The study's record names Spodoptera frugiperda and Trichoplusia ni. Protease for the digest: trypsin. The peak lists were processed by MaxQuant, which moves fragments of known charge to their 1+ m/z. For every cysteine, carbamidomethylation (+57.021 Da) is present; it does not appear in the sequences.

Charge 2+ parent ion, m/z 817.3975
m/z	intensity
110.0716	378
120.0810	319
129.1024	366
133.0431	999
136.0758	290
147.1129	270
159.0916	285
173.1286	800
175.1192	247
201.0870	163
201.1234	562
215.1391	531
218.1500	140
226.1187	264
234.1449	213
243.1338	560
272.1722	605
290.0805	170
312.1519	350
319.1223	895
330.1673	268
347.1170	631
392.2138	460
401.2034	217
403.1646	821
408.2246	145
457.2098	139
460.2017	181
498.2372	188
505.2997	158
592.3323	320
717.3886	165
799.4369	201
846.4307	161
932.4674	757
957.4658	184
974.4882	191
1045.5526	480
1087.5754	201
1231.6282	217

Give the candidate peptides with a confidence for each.
* LECWIDPQSLSASK 99%

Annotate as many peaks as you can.
147.1129 [y1], 234.1449 [y2], 392.2138 [y4], 505.2997 [y5], 592.3323 [y6], 932.4674 [y9], 1045.5526 [y10], 1231.6282 [y11], 243.1338 [b2], 403.1646 [b3], 129.1024 [y1-H2O], 799.4369 [y8-H2O], 215.1391 [a2], 460.2017 [int. CWI], 133.0431 [imm C(cam)], 159.0916 [imm W]

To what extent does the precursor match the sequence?
The deviation from the calculated m/z of 817.3982 is -0.8 ppm.

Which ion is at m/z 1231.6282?
Assignment for m/z 1231.6282: y11, i.e. the last 11 residues (WIDPQSLSASK), charge 1+.